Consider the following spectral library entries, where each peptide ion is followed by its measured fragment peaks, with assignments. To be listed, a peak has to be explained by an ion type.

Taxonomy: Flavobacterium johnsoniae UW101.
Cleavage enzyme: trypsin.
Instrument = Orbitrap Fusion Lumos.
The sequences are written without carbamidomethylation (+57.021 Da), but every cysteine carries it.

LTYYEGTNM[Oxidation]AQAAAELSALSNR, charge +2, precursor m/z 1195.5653
(158.09,7)(y1-NH3)  (175.12,24)(y1)  (187.14,6)(a2)  (197.13,9)(b2-H2O)
(215.14,8)(b2)  (216.10,10)(int. TN)  (265.12,9)(int. TY)  (289.16,12)(y2)
(293.11,17)(int. YE)  (299.14,26)(int. YY-CO)  (327.13,11)(int. YY)  (350.13,10)(int. YEG)
(359.17,9)(y3-NH3)  (360.19,47)(b3-H2O)  (376.19,47)(y3)  (378.20,7)(b3)
(489.28,28)(y4)  (560.31,24)(y5)  (647.35,47)(y6)  (760.43,41)(y7)
(889.47,50)(y8)  (960.51,64)(y9)  (1031.55,81)(y10)  (1084.58,8)(y11-H2O)
(1102.58,100)(y11)  (1213.61,20)(y12-NH3)  (1230.64,56)(y12)  (1301.68,74)(y13)
(1384.72,27)(y14-CH4SO)  (1498.75,23)(y15-CH4SO)  (1562.75,8)(y15)  (1599.79,10)(y16-CH4SO)
(1656.83,38)(y17-CH4SO)  (1720.82,16)(y17)  (1785.86,19)(y18-CH4SO)  (1849.86,8)(y18)
Match probability: 99%

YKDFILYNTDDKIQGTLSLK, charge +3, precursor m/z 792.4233
(216.10,14)(int. NT)  (227.18,14)(int. IL)  (233.17,24)(int. FI-CO)  (235.11,30)(int. DF-CO)
(244.13,19)(int. KD)  (249.16,17)(int. LY-CO)  (260.20,29)(y2)  (261.16,16)(int. FI)
(263.10,72)(int. DF)  (275.14,23)(b2-NH3)  (277.16,15)(int. LY)  (278.11,16)(int. YN)
(292.17,48)(b2)  (347.23,47)(y3)  (376.19,100)(int. DFI)  (389.18,16)(b3-H2O)
(391.20,15)(int. KDF)  (407.19,62)(b3)  (460.31,14)(y4)  (489.27,20)(int. DFIL)
(561.36,14)(y5)  (618.38,57)(y6)  (639.35,18)(a5)  (667.35,27)(b5)
(716.89,23)(y13++)  (728.43,18)(y7-H2O)  (729.42,48)(y7-NH3)  (738.07,19)(y19+++)
(746.44,69)(y7)  (780.43,22)(b6)  (798.42,47)(y14++)  (845.96,18)(y15-H2O++)
(854.96,71)(y15++)  (859.53,73)(y8)  (911.51,26)(y16++)  (943.50,16)(b7)
(985.04,15)(y17++)  (985.54,29)(y17++ 13C)  (987.62,30)(y9)  (1042.55,39)(y18++)
(1043.05,61)(y18++ 13C)  (1102.65,40)(y10)  (1217.67,33)(y11)  (1318.72,23)(y12)
(1319.73,25)(y12 13C)  (1415.74,21)(y13-NH3)  (1432.76,58)(y13)  (1595.83,41)(y14)
(1596.83,45)(y14 13C)  (1708.91,13)(y15)
Match probability: 99%

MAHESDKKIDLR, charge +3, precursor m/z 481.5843
(175.09,12)(a2)  (175.12,9)(y1)  (181.11,2)(int. AH-CO)  (203.08,3)(b2)
(209.10,9)(int. AH)  (239.11,5)(int. HE-CO)  (244.13,2)(int. DK)  (249.10,3)(int. HE-H2O)
(257.20,2)(int. KK)  (267.11,14)(int. HE)  (271.18,3)(y2-NH3)  (288.20,100)(y2)
(314.19,4)(y5-NH3++)  (322.13,4)(b3-H2O)  (322.71,6)(y5++)  (338.15,5)(int. AHE)
(340.14,14)(b3)  (378.24,4)(y6-NH3++)  (386.75,17)(y6++)  (403.23,15)(y3)
(414.23,14)(y10+++)  (437.90,4)(y11+++)  (464.22,3)(b8++)  (469.17,14)(int. HESD)
(485.31,6)(int. DKKI)  (487.78,2)(y8++)  (516.31,33)(y4)  (543.30,4)(y9-H2O++)
(552.31,6)(y9++)  (556.22,2)(b5)  (578.27,2)(b10++)  (620.83,13)(y10++)
(644.41,24)(y5)  (653.23,2)(b6-H2O)  (656.35,9)(y11++)  (671.24,13)(b6)
(772.50,5)(y6)  (799.33,2)(b7)  (974.56,10)(y8)  (1103.60,8)(y9)
Match probability: 99%